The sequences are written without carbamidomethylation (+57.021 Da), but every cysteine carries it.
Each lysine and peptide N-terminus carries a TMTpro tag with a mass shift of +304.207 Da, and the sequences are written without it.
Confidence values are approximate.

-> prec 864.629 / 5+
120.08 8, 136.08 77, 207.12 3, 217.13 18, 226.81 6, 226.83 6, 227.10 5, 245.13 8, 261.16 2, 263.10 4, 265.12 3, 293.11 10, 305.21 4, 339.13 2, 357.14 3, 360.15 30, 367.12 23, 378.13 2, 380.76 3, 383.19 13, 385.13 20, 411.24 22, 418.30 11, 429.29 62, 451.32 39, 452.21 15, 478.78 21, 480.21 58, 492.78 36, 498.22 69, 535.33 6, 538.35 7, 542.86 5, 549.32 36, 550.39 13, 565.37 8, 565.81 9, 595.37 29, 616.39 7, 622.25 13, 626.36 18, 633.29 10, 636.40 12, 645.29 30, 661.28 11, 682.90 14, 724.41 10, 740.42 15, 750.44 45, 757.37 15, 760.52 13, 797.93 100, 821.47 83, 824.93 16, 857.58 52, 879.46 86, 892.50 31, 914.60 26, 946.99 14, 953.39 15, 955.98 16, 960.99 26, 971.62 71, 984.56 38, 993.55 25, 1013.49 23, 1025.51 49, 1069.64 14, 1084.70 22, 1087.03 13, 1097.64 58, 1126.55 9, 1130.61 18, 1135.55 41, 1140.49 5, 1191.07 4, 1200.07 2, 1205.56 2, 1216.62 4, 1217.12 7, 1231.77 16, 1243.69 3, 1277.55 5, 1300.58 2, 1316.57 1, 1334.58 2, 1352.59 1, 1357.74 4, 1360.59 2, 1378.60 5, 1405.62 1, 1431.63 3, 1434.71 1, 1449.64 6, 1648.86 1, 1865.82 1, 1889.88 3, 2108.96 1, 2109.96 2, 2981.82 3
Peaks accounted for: 451.32 y1 +K | 538.35 y2 +S | 595.37 y3 +G | 724.41 y4 +E | 821.47 y5 +P | 411.24 y5^2+ | 892.50 y6 +A | 993.55 y7 +T | 1130.61 y8 +H | 565.81 y8^2+ | 1243.69 y9 +L | 1357.74 y10 +N | 1648.86 y12 +YQ | 824.93 y12^2+ | 955.98 y14^2+ +FD | 1013.49 y15^2+ +D | 1087.03 y16^2+ +F | 1135.55 y17^2+ +P | 757.37 y17^3+ | 1200.07 y18^2+ +E | 418.30 b1 +I | 565.37 b2 +F | 636.40 b3 +A | 750.44 b4 +N | 984.56 b6 +PH | 492.78 b6^2+ | 1097.64 b7 +L | 549.32 b7^2+ | 626.36 b9^2+ +PG | 682.90 b10^2+ +I | 740.42 b11^2+ +D | 797.93 b12^2+ +D | 879.46 b13^2+ +Y | 960.99 b14^2+ +Y | 1025.51 b15^2+ +E | 1126.55 y17-H2O^2+ | 1191.07 y18-H2O^2+ | 1069.64 a7 | 217.13 int PF-CO | 227.10 int EP | 245.13 int PF | 263.10 int FD | 265.12 int YE-CO | 293.11 int YE | 360.15 int PFD | 378.13 int DFD | 383.19 int PGID | 498.22 int PGIDD | 622.25 int PFDFD | 661.28 int PGIDDY | 120.08 F immonium | 136.08 Y immonium | 305.21 cleaved tag
Potential peptides:
1. IFANPHLPGIDDYYEPFDFDYQNLHTAPEGSK (prob. 0.99)
PTMs: only the fixed ones | Formula: C188[13C]14H286N42[15N]4O59 | Monoisotopic mass: 4318.1144 Da | Bond coverage: 27 of 31 | Observed mass: 4318.109 Da

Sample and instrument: Peptides were produced with trypsin as the protease. Run on Orbitrap Fusion Lumos.